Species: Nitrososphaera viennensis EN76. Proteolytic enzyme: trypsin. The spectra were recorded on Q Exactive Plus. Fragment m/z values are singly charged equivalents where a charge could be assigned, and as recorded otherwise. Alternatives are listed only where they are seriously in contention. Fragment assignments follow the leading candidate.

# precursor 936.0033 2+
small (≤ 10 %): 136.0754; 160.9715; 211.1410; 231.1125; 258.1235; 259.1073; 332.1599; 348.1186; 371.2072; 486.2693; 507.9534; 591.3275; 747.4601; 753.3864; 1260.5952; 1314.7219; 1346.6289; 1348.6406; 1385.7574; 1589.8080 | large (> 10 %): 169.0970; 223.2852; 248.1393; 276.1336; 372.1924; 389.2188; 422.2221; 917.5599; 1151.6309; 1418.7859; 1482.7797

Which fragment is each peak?
422.2221 → y4
747.4601 → y7
917.5599 → y9
1151.6309 → y11
1482.7797 → y14
276.1336 → b2
389.2188 → b3
486.2693 → b4
1418.7859 → y14-CH4SO
258.1235 → b2-H2O
259.1073 → b2-NH3
371.2072 → b3-H2O
372.1924 → b3-NH3
248.1393 → a2
169.0970 → int PA
332.1599 → int PAY
136.0754 → imm(Y)

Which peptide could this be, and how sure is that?
QFLPAYSM(ox)GILLVSTSK
Assignment confidence: secure, 99%

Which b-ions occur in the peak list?
b2, b3 and b4.

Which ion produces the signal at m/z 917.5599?
m/z 917.5599 corresponds to y9, i.e. the last 9 residues (GILLVSTSK), charge 1+.